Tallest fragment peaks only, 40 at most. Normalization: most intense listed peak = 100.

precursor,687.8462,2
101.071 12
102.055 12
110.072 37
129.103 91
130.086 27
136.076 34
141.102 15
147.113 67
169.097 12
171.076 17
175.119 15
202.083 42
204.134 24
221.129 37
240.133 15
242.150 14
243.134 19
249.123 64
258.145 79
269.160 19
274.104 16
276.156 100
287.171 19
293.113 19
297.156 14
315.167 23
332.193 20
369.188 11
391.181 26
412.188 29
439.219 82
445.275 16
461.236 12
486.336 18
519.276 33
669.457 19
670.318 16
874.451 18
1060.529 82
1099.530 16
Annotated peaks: 101.071 (imm. Q), 102.055 (imm. E), 129.103 (y1-H2O), 130.086 (y1-NH3), 147.113 (y1), 202.083 (b3), 242.150 (int. QI), 258.145 (y2-H2O), 276.156 (y2), 287.171 (a4), 297.156 (b4-H2O), 315.167 (b4), 391.181 (y3), 519.276 (y4), 1060.529 (y9), 1099.530 (b11)
Proposed peptide: GGSLGENQIKDEK (99%)
PTMs: none | Molecular formula: C56H95N17O23 | Error: -0.6 ppm | Backbone bonds with an ion: 6 of 12 | Observed mass: 1373.678 Da | Order not fixed by the main ion series: G1-S3, G5-I9

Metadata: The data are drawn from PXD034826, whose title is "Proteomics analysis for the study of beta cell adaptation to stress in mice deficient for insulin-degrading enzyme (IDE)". This sample is of Mus musculus origin. Recorded for this sample: strain: NOD; material: pancreatic islets. Protein cleavage by trypsin. Source instrument: timsTOF. Where isotope peaks gave a fragment's charge, it was converted to its singly charged m/z.